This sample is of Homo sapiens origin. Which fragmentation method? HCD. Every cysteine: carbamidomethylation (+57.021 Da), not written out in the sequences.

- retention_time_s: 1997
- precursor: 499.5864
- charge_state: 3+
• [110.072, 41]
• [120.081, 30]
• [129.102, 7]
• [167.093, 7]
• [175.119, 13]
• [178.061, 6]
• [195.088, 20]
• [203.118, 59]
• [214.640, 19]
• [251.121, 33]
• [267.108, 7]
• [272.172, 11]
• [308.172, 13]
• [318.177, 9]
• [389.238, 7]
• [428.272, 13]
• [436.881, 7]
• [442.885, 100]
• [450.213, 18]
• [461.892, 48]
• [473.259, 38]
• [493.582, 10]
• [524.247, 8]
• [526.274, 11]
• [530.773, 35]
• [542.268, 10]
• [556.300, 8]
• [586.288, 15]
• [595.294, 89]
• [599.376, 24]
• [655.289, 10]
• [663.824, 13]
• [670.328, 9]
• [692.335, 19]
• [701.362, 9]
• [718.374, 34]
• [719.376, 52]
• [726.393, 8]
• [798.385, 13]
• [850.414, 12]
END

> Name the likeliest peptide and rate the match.
LGHEDTTSLDRPR
Match confidence: very high, 99%
Alternatives: none close

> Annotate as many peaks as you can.
y11+++ 442.89; y10++ 595.29; y12+++ 461.89; H immonium 110.07; y8++ 473.26; y9++ 530.77; y12++ 692.34; y3++ 214.64; y10-H2O++ 586.29; b3+ 308.17; y1+ 175.12; y3+ 428.27; y11++ 663.82; y4-NH3+ 526.27; y2+ 272.17; p-H2O+++ 493.58; y6-NH3+ 726.39